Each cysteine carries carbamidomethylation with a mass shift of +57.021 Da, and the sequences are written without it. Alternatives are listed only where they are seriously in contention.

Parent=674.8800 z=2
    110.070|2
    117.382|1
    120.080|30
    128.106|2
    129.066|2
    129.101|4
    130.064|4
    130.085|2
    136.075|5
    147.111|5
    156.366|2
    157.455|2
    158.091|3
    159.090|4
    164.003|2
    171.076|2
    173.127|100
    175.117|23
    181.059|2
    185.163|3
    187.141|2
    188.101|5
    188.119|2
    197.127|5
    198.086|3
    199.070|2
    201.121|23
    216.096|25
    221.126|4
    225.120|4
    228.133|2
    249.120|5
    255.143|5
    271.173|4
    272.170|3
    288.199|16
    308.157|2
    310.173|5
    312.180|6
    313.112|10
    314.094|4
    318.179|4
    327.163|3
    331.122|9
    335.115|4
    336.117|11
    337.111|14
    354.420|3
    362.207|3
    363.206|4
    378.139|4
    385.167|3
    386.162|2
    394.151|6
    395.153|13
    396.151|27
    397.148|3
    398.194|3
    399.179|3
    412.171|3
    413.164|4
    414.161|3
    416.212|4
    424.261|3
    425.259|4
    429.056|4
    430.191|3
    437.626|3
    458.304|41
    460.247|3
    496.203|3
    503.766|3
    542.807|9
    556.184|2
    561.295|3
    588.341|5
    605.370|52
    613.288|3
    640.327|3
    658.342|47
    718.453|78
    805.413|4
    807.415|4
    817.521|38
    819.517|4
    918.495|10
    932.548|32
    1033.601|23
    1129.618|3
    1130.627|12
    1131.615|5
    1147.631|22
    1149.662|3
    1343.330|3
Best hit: SLNTDVLFGLLR picked at isotope +1
Estimated confidence: 0.90
Other possibilities: none found
PTMs: none
Theoretical neutral mass: 1346.7558 Da
Organism: Homo sapiens
Observed mass: 1347.745 Da (M+1 peak)
Fragment ions: 175.117: y(1)+, 288.199: y(2)+, 458.304: y(4)+, 605.370: y(5)+, 718.453: y(6)+, 817.521: y(7)+, 932.548: y(8)+, 1033.601: y(9)+, 1147.631: y(10)+, 201.121: b(2)+, 416.212: b(4)+, 158.091: y(1)-NH3+, 271.173: y(2)-NH3+, 588.341: y(5)-NH3+, 1129.618: y(10)-H2O+, 399.179: b(4)-NH3+, 173.127: a(2)+, 188.101: int(NT-CO), 198.086: int(NT-H2O), 216.096: int(NT), 228.133: int(LN), 313.112: int(NTD-H2O), 318.179: int(LFG), 331.122: int(NTD), 430.191: int(NTDV), 120.080: F immonium, 1130.627: y(10)-H2O+ isotope

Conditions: In terms of species, the sample is from Homo sapiens. The proteins had been digested by trypsin. Which fragmentation method? HCD.